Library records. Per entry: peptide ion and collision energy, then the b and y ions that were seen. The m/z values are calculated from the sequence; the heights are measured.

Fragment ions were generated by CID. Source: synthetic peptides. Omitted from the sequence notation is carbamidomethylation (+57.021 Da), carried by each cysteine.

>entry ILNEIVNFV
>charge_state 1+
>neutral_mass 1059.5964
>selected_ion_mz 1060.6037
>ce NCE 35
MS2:
341.218 | 1 (b3),
379.198 | 1 (y3),
470.261 | 8 (b4),
478.266 | 1 (y4),
583.345 | 15 (b5),
591.350 | 2 (y5),
682.413 | 21 (b6),
720.393 | 1 (y6),
796.456 | 25 (b7),
834.436 | 3 (y7),
943.525 | 100 (b8),
947.520 | 1 (y8)

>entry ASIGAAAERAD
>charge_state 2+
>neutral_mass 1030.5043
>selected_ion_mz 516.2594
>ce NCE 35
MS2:
159.076 | 1 (b2),
205.082 | 10 (y2),
272.160 | 3 (b3),
281.135 | 1 (y5(2+)),
316.654 | 1 (y6(2+)),
329.182 | 11 (b4),
352.172 | 1 (y7(2+)),
361.183 | 28 (y3),
380.683 | 2 (y8(2+)),
400.219 | 30 (b5),
414.222 | 50 (b9(2+)),
437.225 | 89 (y9(2+)),
449.741 | 100 (b10(2+)),
471.256 | 28 (b6),
480.741 | 9 (y10(2+)),
490.226 | 56 (y4),
542.293 | 14 (b7),
561.263 | 96 (y5),
632.300 | 94 (y6),
671.336 | 13 (b8),
703.337 | 31 (y7),
760.358 | 83 (y8),
827.437 | 33 (b9),
873.442 | 7 (y9),
898.474 | 9 (b10),
960.474 | 1 (y10)

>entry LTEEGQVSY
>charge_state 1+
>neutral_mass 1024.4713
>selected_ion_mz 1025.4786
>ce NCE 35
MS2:
344.182 | 1 (b3),
368.182 | 4 (y3),
473.224 | 4 (b4),
496.240 | 2 (y4),
530.246 | 3 (b5),
553.262 | 5 (y5),
658.304 | 25 (b6),
682.304 | 11 (y6),
757.373 | 100 (b7),
811.347 | 12 (y7),
844.405 | 50 (b8),
912.395 | 1 (y8)

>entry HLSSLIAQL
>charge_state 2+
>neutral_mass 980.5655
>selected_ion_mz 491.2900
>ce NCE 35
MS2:
213.111 | 1 (b4(2+)),
251.150 | 1 (b2),
260.160 | 14 (y2),
269.653 | 1 (b5(2+)),
326.195 | 5 (b6(2+)),
331.198 | 27 (y3),
338.182 | 1 (b3),
361.713 | 100 (b7(2+)),
425.743 | 58 (b8(2+)),
444.282 | 6 (y4),
538.298 | 12 (b5),
557.366 | 1 (y5),
644.398 | 1 (y6),
651.382 | 93 (b6),
722.420 | 34 (b7),
731.430 | 1 (y7),
844.514 | 1 (y8),
850.478 | 22 (b8)

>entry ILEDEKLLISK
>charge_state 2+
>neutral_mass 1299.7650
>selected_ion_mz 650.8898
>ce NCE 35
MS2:
227.175 | 16 (b2),
234.145 | 26 (y2),
287.202 | 1 (y5(2+)),
347.229 | 16 (y3),
351.250 | 2 (y6(2+)),
356.218 | 5 (b3),
364.695 | 1 (b6(2+)),
415.771 | 6 (y7(2+)),
421.237 | 1 (b7(2+)),
460.313 | 18 (y4),
471.245 | 10 (b4),
473.284 | 9 (y8(2+)),
477.779 | 1 (b8(2+)),
534.321 | 1 (b9(2+)),
537.806 | 73 (y9(2+)),
573.397 | 26 (y5),
577.837 | 1 (b10(2+)),
594.348 | 100 (y10(2+)),
600.288 | 10 (b5),
701.492 | 18 (y6),
728.383 | 7 (b6),
830.535 | 24 (y7),
841.467 | 21 (b7),
945.562 | 38 (y8),
954.551 | 27 (b8),
1067.635 | 35 (b9),
1074.604 | 74 (y9),
1154.667 | 8 (b10),
1187.688 | 6 (y10)

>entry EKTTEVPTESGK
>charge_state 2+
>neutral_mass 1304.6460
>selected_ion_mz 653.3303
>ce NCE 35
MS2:
204.134 | 1 (y2),
258.145 | 8 (b2),
291.166 | 9 (y3),
309.658 | 1 (y6(2+)),
359.193 | 7 (b3),
420.209 | 2 (y4),
460.240 | 3 (b4),
474.238 | 1 (y9(2+)),
508.251 | 1 (b9(2+)),
521.257 | 2 (y5),
524.761 | 2 (y10(2+)),
551.767 | 1 (b10(2+)),
580.278 | 5 (b11(2+)),
589.283 | 33 (b5),
618.309 | 100 (y6),
688.351 | 12 (b6),
717.378 | 50 (y7),
785.404 | 1 (b7),
846.420 | 19 (y8),
886.452 | 1 (b8),
947.468 | 31 (y9),
1015.494 | 5 (b9),
1048.516 | 65 (y10),
1102.526 | 2 (b10),
1159.548 | 3 (b11),
1176.611 | 1 (y11)